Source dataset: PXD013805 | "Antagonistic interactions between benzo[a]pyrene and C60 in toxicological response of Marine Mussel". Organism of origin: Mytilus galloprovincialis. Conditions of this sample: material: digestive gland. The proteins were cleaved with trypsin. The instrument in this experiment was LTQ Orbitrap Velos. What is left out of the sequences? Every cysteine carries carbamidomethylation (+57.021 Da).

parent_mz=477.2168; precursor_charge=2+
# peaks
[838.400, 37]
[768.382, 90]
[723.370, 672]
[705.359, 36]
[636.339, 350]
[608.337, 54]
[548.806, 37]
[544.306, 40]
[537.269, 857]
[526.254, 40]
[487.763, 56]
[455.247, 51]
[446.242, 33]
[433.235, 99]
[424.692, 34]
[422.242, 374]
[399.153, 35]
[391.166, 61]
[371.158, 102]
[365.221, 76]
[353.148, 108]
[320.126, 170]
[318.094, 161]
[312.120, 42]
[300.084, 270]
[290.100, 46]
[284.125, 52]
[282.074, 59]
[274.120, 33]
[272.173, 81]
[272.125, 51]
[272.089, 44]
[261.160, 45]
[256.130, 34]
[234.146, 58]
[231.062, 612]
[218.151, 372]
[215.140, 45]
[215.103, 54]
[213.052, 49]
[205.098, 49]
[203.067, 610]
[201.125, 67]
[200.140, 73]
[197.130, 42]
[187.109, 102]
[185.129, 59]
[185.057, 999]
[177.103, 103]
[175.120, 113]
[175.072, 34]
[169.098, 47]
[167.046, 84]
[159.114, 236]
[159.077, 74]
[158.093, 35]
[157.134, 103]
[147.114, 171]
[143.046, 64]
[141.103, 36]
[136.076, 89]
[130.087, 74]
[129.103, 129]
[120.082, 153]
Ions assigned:
147.114: y1 +K
218.151: y2 +A
365.221: y3 +F
422.242: y4 +G
537.269: y5 +D
636.339: y6 +V
723.370: y7 +S
838.400: y8 +D
231.062: b2 +DD
318.094: b3 +S
129.103: y1-H2O
130.087: y1-NH3
200.140: y2-H2O
201.125: y2-NH3
705.359: y7-H2O
213.052: b2-H2O
300.084: b3-H2O
399.153: b4-H2O
203.067: a2
290.100: a3
159.114: int. SV-CO
169.098: int. SV-H2O
177.103: int. GF-CO
187.109: int. SV
205.098: int. GF
215.103: int. VD
272.125: int. VDG
320.126: int. DGF
391.166: int. DGFA
120.082: immonium F
Possible identities:
1) DDSVDGFAK (prob. 99%)
Mods: none
Theoretical neutral mass: 952.4138 Da
Bonds covered: 8 of 8
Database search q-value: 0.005
Taxon: Mytilus galloprovincialis
Termini: one end was not made by the enzyme